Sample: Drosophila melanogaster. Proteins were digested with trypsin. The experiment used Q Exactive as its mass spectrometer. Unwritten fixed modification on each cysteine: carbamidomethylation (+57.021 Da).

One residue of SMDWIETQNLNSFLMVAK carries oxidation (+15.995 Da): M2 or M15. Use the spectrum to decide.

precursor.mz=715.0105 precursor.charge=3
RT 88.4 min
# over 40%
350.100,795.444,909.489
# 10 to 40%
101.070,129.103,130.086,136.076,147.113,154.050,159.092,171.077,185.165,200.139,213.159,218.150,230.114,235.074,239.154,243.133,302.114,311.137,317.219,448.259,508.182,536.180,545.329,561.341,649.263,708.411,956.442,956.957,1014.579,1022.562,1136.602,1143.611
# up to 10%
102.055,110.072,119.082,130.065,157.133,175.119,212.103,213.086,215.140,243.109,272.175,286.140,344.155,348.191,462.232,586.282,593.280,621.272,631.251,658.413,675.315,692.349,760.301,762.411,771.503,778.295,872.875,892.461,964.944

The fragment evidence, b3 at 350.100, y7 at 795.444 and y8 at 909.489, agrees with M2 but not with M15. The modification sits at M2, so the peptide is SM(+15.99)DWIETQNLNSFLMVAK.

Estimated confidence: very high, 99%
Explained peaks:
147.113  y1
218.150  y2
317.219  y3
448.259  y4
561.341  y5
708.411  y6
795.444  y7
909.489  y8
1022.562  y9
1136.602  y10
235.074  b2
350.100  b3
536.180  b4
649.263  b5
129.103  y1-H2O
130.086  y1-NH3
200.139  y2-H2O
892.461  y8-NH3
171.077  b2-CH4SO
631.251  b5-H2O
760.301  b6-H2O
508.182  a4
621.272  a5
212.103  int(TQ-H2O)
215.140  int(IE-CO)
230.114  int(TQ)
243.109  int(QN)
243.133  int(IE)
302.114  int(DW)
344.155  int(TQN)
348.191  int(SFL)
462.232  int(LNSF)
101.070  Q immonium
102.055  E immonium
159.092  W immonium
Probable co-eluting peptide: DGLEDQLLAEVVK, charge 2, m/z 714.88; its peaks: b3 286.140, y5 545.329, y6 658.413, y9 1014.579